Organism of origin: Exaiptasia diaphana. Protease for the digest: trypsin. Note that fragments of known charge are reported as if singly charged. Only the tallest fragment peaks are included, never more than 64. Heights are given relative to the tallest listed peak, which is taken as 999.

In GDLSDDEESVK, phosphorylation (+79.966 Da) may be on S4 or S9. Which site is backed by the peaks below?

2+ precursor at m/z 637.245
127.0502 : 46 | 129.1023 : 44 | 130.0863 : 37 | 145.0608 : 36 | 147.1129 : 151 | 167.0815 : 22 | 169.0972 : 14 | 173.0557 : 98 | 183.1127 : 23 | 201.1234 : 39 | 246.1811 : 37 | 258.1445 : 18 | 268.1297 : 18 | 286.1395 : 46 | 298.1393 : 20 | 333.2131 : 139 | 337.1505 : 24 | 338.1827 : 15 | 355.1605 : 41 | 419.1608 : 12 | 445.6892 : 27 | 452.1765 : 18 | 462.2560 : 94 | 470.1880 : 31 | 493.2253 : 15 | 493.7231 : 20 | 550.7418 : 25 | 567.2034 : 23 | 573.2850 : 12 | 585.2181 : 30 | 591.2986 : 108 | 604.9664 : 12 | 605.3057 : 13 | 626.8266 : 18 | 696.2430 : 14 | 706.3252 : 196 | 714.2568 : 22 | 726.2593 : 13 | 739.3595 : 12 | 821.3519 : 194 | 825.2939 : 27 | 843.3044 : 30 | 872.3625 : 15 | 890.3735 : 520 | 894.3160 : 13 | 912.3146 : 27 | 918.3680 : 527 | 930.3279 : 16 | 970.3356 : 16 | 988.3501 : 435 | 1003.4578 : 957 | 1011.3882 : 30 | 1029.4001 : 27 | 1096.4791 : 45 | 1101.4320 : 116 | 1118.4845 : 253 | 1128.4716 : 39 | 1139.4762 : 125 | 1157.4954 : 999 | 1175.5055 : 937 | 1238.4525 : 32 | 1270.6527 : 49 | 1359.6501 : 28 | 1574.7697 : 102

ion(s): y3 at 333.2131, y6 at 706.3252 and y7 at 821.3519 | fits: S4 | does not fit: S9. Site assignment: S4 (GDLS[+79.9663]DDEESVK).

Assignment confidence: very high
Peak assignments:
y9-98	1003.46
y8-98	890.37
y8	988.35
y10-98	1118.48
y6	706.33
y7	821.35
y1	147.11
y3	333.21
y9	1101.43
y5	591.30
b2	173.06
y4	462.26
b3	286.14
y1-18	129.10
b4-98	355.16
y2	246.18
y1-17	130.09
a2	145.06
b5-98	470.19
b8-98	843.30
b6-98	585.22
b10-98	1029.40
y8-98^2+	445.69
b7-98	714.26
a3	258.14
b3-18	268.13
b9-98	930.33
y8-18	970.34
y5-18	573.29